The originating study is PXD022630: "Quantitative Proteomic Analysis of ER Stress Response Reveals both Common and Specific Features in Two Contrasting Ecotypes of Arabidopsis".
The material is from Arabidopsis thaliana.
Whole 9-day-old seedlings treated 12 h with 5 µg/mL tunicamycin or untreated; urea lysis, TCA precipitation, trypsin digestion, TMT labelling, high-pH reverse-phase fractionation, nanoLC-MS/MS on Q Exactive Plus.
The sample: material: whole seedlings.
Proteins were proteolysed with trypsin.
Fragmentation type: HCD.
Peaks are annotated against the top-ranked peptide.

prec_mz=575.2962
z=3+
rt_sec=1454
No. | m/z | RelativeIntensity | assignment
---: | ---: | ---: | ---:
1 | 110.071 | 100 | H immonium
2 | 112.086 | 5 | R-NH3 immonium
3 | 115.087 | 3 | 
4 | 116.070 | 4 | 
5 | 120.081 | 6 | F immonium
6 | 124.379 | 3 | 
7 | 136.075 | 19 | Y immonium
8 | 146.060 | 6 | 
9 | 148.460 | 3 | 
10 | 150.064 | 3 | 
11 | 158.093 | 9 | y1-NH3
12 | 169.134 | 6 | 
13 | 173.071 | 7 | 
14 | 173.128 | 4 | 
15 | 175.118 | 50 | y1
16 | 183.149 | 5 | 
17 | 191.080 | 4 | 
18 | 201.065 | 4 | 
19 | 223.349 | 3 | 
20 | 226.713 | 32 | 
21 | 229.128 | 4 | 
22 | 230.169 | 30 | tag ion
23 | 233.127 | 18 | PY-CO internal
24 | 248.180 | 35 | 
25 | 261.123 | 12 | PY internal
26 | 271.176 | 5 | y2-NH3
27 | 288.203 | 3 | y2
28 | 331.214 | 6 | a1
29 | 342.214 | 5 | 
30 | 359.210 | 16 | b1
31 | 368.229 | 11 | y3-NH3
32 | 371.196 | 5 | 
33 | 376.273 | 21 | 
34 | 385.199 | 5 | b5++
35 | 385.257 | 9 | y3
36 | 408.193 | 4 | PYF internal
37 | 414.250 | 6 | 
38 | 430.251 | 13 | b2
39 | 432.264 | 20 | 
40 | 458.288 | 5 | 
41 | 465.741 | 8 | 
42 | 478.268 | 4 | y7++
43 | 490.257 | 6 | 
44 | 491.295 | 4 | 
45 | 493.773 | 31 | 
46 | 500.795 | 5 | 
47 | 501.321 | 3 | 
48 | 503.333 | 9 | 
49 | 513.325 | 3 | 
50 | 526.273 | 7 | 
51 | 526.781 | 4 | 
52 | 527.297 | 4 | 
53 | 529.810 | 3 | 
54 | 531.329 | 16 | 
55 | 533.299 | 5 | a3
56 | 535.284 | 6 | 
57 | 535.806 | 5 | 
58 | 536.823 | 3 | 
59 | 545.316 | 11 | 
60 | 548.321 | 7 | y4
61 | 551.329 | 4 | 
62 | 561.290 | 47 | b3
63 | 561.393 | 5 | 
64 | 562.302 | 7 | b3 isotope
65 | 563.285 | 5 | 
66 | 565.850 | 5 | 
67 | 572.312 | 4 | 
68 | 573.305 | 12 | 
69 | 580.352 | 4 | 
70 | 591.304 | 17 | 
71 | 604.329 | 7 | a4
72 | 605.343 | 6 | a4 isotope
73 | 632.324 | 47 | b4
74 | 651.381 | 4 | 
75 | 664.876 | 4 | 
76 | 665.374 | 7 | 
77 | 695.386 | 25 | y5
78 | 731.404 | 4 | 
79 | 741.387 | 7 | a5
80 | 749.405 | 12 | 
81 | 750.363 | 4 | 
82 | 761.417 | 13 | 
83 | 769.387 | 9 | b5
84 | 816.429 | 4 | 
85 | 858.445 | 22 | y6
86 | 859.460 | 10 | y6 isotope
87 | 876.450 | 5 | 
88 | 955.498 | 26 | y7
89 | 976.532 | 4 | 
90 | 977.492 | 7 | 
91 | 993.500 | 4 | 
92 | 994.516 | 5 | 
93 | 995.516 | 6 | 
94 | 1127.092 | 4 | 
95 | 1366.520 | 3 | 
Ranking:
#1 [TMT6plex]-EAMAHPYFYPIR (confident)
Theoretical neutral mass: 1722.8755 Da
Explained intensity: 54%
Backbone bonds with an ion: 11 of 11
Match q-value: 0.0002
Precursor neutral mass: 1722.867 Da